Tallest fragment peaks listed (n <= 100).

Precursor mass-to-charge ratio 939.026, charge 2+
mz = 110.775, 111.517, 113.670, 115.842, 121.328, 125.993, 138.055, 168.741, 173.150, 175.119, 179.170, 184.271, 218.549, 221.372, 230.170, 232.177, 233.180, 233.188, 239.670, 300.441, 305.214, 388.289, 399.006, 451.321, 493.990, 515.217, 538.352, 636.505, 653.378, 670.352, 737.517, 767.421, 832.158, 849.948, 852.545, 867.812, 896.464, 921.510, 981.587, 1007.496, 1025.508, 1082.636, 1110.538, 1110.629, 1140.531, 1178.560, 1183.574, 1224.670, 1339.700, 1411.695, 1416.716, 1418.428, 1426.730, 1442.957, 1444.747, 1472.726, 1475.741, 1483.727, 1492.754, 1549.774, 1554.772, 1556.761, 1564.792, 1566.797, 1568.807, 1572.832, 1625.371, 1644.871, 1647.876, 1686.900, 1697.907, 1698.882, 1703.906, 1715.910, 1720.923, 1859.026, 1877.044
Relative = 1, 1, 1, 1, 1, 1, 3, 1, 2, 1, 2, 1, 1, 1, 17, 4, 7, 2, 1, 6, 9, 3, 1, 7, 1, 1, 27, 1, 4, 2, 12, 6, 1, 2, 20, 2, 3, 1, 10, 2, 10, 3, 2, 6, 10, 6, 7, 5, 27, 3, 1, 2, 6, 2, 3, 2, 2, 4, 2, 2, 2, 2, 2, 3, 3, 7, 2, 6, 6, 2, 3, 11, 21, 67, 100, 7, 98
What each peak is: 451.321 [y1 +K[+304.2071]], 538.352 [y2 +S], 653.378 [y3 +D], 767.421 [y4 +N], 896.464 [y5 +E], 1025.508 [y6 +E], 1140.531 [y7 +D], 737.517 [b1 +[+304.2071]-K[+304.2071]], 852.545 [b2 +D], 981.587 [b3 +E], 1110.629 [b4 +E], 1224.670 [b5 +N], 1339.700 [b6 +D], 670.352 [b6++], 1426.730 [b7 +S], 1007.496 [y6-H2O], 1082.636 [a4], 1877.044 [precursor], 305.214 [tag ion]
Candidates:
1. [+304.2071]-K[+304.2071]DEENDSK[+304.2071] | very strong
PTMs: a TMTpro tag on the N-terminus, a TMTpro tag on K1 and a TMTpro tag on K8
Molecular formula: C61[13C]21H136N14[15N]6O28
Calculated mass: 1876.0360 Da
Share of listed intensity explained: 43%
Bond coverage: 7 of 7

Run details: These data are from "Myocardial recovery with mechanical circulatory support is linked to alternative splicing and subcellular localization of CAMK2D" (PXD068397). The biological source of the sample is Homo sapiens. Proteins were subjected to digestion with trypsin. Measured on Q Exactive HF-X. Processing: isotope clusters collapsed and converted to charge 1; other peaks left as measured.